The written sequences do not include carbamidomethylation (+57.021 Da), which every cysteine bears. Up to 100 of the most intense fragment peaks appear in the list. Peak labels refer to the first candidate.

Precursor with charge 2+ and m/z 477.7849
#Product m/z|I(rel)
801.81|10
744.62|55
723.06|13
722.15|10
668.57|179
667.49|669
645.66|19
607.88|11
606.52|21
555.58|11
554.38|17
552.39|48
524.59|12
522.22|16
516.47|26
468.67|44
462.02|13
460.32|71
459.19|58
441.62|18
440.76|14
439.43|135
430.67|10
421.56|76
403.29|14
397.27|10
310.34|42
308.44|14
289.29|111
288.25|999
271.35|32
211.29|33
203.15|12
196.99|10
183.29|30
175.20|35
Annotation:
ion	m/z
y1+	175.20
y2-NH3+	271.35
y2+	288.25
y3+	403.29
y7++	421.56
b5+	552.39
b6+	667.49
b6+ 13C	668.57
Match: LIDIPN[+0.9840]LR (more likely than not, 75%)

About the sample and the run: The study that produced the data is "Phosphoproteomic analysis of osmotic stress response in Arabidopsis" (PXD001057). Sample source (organism): Arabidopsis thaliana. Sample details: strain: Columbia-0; genotype: wild type; time: 10 d growth, 5 min treatment; medium: modified Murashige and Skoog liquid medium with 1% sucrose; extract: soluble fraction, phosphopeptides enriched by TiO2; fraction: SCX fraction 7. The instrument used was LTQ Orbitrap. MS2 resolution: low (0.5 m/z tolerance).